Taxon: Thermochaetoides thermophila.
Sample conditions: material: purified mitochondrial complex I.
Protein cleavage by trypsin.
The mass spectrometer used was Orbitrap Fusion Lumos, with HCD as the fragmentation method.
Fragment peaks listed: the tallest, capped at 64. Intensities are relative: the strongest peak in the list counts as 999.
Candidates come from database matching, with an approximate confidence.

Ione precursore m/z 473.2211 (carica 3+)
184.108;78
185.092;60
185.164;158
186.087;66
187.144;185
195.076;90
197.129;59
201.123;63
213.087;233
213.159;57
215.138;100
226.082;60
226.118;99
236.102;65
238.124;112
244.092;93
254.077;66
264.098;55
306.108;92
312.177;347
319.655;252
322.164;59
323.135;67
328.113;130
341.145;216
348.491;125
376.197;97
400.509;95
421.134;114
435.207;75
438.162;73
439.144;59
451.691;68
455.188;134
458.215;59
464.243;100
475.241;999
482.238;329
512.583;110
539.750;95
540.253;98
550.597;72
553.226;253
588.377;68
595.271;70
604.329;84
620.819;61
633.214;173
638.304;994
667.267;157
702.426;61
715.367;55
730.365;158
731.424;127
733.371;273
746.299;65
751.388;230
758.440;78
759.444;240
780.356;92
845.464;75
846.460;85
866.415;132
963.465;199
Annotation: 312.177 = y2; 475.241 = y3; 238.124 = y3++; 638.304 = y4; 319.655 = y4++; 751.388 = y5; 376.197 = y5++; 866.415 = y6; 963.465 = y7; 482.238 = y7++; 539.750 = y8++; 435.207 = y10+++; 455.188 = b4; 667.267 = b6; 780.356 = b7; 458.215 = y3-NH3; 595.271 = y9-NH3++; 195.076 = b2-NH3; 323.135 = b3-NH3; 438.162 = b4-NH3; 184.108 = a2; 185.092 = internal DP-CO; 213.087 = internal DP; 226.118 = internal PQ; 244.092 = internal QD; 328.113 = internal DPD; 341.145 = internal PQD; 553.226 = internal PQDPD; 540.253 = y8++ M+1
Candidates, best first:
1) NPQDPDIYYHR (confident)
PTMs: none; Calculated monoisotopic mass: 1416.6422 Da; Precursor mass error: -0.5 ppm; Matched intensity: 63%; Backbone bonds with an ion: 8 of 10; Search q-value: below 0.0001; Species: Chaetomium thermophilum; Order taken from the database: P2-Q3, H10-R11